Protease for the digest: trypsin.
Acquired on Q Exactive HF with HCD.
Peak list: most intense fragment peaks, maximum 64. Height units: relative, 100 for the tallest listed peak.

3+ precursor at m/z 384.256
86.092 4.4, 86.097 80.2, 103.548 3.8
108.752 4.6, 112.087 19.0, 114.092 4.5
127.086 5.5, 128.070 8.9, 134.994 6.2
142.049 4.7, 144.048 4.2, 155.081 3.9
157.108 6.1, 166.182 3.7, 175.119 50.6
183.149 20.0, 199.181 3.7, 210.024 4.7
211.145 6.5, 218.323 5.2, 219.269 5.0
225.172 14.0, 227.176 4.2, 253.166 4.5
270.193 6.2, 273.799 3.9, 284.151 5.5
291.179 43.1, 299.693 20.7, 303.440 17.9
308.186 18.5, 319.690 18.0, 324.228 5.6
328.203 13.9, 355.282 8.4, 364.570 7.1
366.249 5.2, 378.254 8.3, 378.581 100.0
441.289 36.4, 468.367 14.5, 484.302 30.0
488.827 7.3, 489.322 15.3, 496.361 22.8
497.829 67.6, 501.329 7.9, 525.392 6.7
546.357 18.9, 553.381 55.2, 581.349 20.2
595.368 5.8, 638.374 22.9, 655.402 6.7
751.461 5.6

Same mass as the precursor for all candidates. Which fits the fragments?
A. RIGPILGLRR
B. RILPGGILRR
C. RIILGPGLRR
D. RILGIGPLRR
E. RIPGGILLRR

The answer is RIILGPGLRR, option C. Tally of matched b and y ions: 6 for A, 5 for B, 11 for C, 7 for D and 5 for E.

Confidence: 99%
Annotation:
immonium L/I: 86.097
immonium R-NH3: 112.087
b2-NH3 2+: 127.086
GP internal: 155.081
y1-H2O: 157.108
y1: 175.119
II-CO internal: 199.181
II internal: 227.176
b2-NH3: 253.166
b2: 270.193
y5-NH3 2+: 291.179
y5 2+: 299.693
y6-NH3 2+: 319.690
y6 2+: 328.203
a3: 355.282
b3-NH3: 366.249
precursor-H2O 3+: 378.254
precursor-NH3 3+: 378.581
y8 2+: 441.289
a4: 468.367
y4-NH3: 484.302
b9 2+: 488.827
y9-NH3 2+: 489.322
b4: 496.361
y9 2+: 497.829
y4: 501.329
b5: 553.381
y5-NH3: 581.349
y6-NH3: 638.374
y6: 655.402
y7-NH3: 751.461